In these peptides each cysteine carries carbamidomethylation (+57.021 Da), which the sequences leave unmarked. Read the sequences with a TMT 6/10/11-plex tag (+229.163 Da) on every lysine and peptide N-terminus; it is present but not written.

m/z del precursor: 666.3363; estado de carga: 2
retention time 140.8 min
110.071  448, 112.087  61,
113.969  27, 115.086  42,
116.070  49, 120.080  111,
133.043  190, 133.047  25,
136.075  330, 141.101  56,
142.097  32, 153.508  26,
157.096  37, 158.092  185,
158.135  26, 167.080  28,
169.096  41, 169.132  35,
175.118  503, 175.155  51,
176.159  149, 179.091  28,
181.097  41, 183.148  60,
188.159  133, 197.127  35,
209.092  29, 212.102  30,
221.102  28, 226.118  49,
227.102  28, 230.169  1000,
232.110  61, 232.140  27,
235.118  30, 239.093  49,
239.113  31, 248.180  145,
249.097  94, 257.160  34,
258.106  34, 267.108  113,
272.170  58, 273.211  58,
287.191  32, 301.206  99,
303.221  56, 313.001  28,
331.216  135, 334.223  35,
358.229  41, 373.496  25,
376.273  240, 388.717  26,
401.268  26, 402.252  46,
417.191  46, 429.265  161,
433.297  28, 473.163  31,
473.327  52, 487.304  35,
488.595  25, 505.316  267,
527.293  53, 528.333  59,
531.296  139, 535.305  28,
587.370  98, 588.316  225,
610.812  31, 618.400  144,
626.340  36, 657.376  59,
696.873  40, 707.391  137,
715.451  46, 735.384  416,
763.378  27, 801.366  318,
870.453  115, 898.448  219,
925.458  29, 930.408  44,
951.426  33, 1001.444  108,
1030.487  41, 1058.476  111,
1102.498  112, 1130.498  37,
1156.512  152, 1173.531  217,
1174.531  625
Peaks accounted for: 175.12 (y1) | 801.37 (y6) | 930.41 (y7) | 1001.44 (y8) | 331.22 (b1) | 402.25 (b2) | 531.30 (b3) | 588.32 (b4) | 735.38 (b5) | 898.45 (b6) | 1058.48 (b7) | 158.09 (y1-NH3) | 257.16 (y2-NH3) | 417.19 (y3-NH3) | 303.22 (a1) | 707.39 (a5) | 870.45 (a6) | 1030.49 (a7) | 258.11 (AEG internal) | 112.09 (imm R-NH3) | 120.08 (imm F) | 133.04 (imm C(cam)) | 136.08 (imm Y) | 230.17 (intact tag)
Sequence: TAEGFYCVR
How sure: 0.99
Mods: only the fixed ones
Intensity explained: 47%
Observed mass: 1330.658 Da

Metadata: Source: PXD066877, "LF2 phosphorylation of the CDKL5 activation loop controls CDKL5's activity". Sample: Chlamydomonas reinhardtii. Recorded for this sample: method: TMT 6-plex, Q Exactive Plus. The protein sample was treated with trypsin for digestion. Fragmentation was done with HCD.